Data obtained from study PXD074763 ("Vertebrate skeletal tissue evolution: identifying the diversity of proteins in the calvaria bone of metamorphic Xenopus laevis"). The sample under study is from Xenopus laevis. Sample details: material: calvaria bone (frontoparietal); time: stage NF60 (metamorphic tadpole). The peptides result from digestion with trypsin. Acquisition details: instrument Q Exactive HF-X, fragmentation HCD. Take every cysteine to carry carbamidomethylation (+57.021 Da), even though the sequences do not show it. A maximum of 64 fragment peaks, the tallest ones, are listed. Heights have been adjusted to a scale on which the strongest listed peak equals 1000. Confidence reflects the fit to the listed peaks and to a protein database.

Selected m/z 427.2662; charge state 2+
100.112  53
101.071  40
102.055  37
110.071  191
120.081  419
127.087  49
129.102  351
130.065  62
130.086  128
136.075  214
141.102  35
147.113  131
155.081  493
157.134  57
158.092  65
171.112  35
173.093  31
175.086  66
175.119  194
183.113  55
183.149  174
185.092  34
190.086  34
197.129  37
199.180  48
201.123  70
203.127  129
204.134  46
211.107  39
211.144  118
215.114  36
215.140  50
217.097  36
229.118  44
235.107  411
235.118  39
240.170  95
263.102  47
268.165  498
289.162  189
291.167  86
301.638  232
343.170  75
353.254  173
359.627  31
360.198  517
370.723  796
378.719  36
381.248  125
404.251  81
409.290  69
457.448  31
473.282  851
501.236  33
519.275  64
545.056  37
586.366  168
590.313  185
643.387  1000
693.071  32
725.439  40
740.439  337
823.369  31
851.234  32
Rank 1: LPGIIAGGR 99%
Error: -0.3 ppm | Order not shown by the fragments: none
Assignments: int. PG-CO (127.09), int. PG (155.08), y1-NH3+ (158.09), int. GI (171.11), y1+ (175.12), a2+ (183.15), b2+ (211.14), y2-NH3+ (215.11), a3+ (240.17), b3+ (268.17), y3+ (289.16), y4-NH3+ (343.17), a4+ (353.25), y4+ (360.20), y8++ (370.72), b4+ (381.25), y5+ (473.28), y6+ (586.37), y7+ (643.39), y8+ (740.44)